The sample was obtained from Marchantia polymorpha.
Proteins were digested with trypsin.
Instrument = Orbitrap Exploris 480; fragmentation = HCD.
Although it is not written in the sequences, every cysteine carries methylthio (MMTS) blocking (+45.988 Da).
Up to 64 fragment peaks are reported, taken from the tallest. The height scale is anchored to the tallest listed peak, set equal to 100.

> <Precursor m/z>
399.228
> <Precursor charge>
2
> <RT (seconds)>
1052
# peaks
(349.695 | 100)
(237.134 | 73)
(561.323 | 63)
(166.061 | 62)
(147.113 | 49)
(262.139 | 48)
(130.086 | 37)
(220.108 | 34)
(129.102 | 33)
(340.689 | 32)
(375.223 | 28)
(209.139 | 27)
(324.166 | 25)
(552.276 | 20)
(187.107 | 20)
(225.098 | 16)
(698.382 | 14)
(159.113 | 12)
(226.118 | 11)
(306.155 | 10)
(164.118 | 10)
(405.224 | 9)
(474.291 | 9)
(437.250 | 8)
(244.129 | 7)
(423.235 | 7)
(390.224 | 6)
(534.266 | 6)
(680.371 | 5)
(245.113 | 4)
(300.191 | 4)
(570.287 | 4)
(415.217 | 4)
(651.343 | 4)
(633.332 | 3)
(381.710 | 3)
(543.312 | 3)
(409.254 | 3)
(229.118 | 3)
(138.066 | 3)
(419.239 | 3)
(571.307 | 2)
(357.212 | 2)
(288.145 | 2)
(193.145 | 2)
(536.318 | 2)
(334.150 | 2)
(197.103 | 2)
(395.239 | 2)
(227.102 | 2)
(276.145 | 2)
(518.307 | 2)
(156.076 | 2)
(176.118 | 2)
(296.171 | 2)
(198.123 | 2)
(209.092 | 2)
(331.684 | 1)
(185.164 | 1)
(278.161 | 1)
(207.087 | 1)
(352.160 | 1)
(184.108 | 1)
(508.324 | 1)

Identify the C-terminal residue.
Lysine, K.

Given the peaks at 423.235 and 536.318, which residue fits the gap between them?
Spacing 113.083 -> leucine or isoleucine (L/I), residue mass 113.084.

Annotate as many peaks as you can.
y1 (147.113), y2 (262.139), y3 (375.223), y4 (474.291), y5 (561.323), y6 (698.382), y6^2 (349.695), b2 (237.134), b3 (324.166), b4 (423.235), b5 (536.318), b6 (651.343), y1-H2O (129.102), y1-NH3 (130.086), y2-H2O (244.129), y2-NH3 (245.113), y3-H2O (357.212), y5-H2O (543.312), y6-H2O (680.371), y6-H2O^2 (340.689), b3-H2O (306.155), b4-H2O (405.224), b5-H2O (518.307), b6-H2O (633.332), a2 (209.139), a3 (296.171), a4 (395.239), a5 (508.324), precursor-H2O^2 (390.224), internal SV-CO (159.113), internal SV (187.107), internal HS-CO (197.103), internal HS-H2O (207.087), internal HS (225.098), internal ID (229.118), internal SVI (300.191), internal SVID (415.217), internal HSVI (437.250)

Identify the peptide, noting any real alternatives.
{"VHSVIDK": "99%"}